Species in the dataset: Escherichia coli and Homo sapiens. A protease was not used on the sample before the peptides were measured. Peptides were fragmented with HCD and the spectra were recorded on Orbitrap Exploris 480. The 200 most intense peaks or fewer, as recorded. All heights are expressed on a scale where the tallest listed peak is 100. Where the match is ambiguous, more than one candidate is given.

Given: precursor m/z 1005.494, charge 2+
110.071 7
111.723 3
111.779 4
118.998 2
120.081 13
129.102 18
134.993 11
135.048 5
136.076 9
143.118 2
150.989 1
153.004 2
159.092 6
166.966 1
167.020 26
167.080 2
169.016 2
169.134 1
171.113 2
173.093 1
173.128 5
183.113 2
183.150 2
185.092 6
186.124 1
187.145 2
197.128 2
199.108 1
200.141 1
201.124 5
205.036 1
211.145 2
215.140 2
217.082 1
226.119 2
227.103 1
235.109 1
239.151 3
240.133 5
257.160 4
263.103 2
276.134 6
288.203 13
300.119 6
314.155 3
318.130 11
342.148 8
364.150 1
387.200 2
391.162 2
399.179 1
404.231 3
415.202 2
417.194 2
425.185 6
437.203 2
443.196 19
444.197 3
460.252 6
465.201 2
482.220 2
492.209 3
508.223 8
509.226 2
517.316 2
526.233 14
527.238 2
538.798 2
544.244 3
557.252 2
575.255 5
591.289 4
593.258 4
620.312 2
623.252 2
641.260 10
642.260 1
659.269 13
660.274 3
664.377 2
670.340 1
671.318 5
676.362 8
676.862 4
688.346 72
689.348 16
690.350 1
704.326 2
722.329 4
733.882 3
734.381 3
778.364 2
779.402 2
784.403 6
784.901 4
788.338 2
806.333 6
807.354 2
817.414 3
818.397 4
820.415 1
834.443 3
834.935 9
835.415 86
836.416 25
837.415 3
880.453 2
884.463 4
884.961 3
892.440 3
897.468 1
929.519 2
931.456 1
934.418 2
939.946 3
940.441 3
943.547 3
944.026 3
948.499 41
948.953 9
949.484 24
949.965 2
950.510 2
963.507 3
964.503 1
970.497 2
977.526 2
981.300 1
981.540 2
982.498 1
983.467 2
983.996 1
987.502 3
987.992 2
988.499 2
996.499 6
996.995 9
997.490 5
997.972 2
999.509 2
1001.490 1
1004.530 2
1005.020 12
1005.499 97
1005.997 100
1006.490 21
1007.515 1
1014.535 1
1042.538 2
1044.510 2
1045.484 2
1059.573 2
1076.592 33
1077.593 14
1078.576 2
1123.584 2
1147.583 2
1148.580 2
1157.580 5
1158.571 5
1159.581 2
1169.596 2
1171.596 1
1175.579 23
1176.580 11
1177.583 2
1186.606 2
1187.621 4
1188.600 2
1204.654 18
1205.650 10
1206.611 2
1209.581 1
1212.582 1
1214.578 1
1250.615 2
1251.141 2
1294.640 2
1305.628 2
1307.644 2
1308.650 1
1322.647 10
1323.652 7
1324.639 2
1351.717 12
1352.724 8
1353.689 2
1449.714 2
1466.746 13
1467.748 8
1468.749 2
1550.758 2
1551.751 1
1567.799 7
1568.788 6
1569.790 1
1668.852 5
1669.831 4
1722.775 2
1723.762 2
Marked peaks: 120.081 -> immonium F | 173.128 -> VT-28 internal | 183.113 -> VT-18 internal | 201.124 -> VT internal | 217.082 -> TD internal | 235.109 -> DF-28 internal | 257.160 -> QK internal | 263.103 -> DF internal | 276.134 -> FQ internal | 288.203 -> y2 | 300.119 -> TTD-18 internal | 314.155 -> a3 | 318.130 -> TTD internal | 342.148 -> b3 | 364.150 -> TDF internal | 391.162 -> DFQ internal | 404.231 -> FQK internal | 415.202 -> a4 | 425.185 -> b4-18 | 443.196 -> b4 | 444.197 -> b4 M+1 | 460.252 -> y4 | 465.201 -> TTDF internal | 492.209 -> TDFQ internal | 517.316 -> FQKI internal | 526.233 -> b5-18 | 527.238 -> b5-18 M+1 | 538.798 -> y9(2+) | 544.244 -> b5 | 557.252 -> PMGDR internal | 591.289 -> y5 | 641.260 -> b6-18 | 642.260 -> b6-18 M+1 | 659.269 -> b6 | 660.274 -> b6 M+1 | 670.340 -> y6-18 | 671.318 -> y6-17 | 676.362 -> y11(2+) | 676.862 -> y11(2+) M+1 | 688.346 -> y6 | 689.348 -> y6 M+1 | 690.350 -> y6 M+2 | 733.882 -> y12(2+) | 734.381 -> y12(2+) M+1 | 784.403 -> y13(2+) | 784.901 -> y13(2+) M+1 | 788.338 -> b7-18 | 806.333 -> b7 | 817.414 -> y7-18 | 818.397 -> y7-17 | 834.935 -> y14(2+) | 835.415 -> y7 | 836.416 -> y7 M+1 | 837.415 -> y7 M+2 | 884.463 -> y15(2+) | 884.961 -> y15(2+) M+1 | 939.946 -> b16(2+) | 940.441 -> b16(2+) M+1 | 948.499 -> y8 | 996.499 -> parent-18(2+) | 996.995 -> parent-17(2+) | 997.490 -> parent-17(2+) M+1 | 1005.499 -> parent(2+) | 1005.997 -> parent(2+) M+1 | 1059.573 -> y9-17 | 1076.592 -> y9 | 1077.593 -> y9 M+1 | 1147.583 -> a10 | 1148.580 -> a10 M+1 | 1157.580 -> b10-18 | 1175.579 -> b10 | 1176.580 -> b10 M+1 | 1177.583 -> b10 M+2 | 1187.621 -> y10-17 | 1204.654 -> y10 | 1205.650 -> y10 M+1 | 1305.628 -> b11-17 | 1322.647 -> b11 | 1323.652 -> b11 M+1 | 1351.717 -> y11 | 1352.724 -> y11 M+1 | 1449.714 -> y12-17 | 1466.746 -> y12 | 1467.748 -> y12 M+1 | 1468.749 -> y12 M+2 | 1550.758 -> b13 | 1551.751 -> b13 M+1 | 1567.799 -> y13 | 1668.852 -> y14 | 1722.775 -> b15
Sequence: [Gln->pyro-Glu]-QMVTTDFQKIFPMGDRL
Certainty: very high, 99%
Runners-up: none
PTMs: cyclisation to pyroglutamate on the N-terminus | Elemental formula: C90H140N22O26S2 | Calculated mass: 2008.9751 Da | Bonds covered: 14 of 16 | From protein: Proteasome subunit beta type-3 (PSMB3, P49720) | Measured neutral mass: 2008.973 Da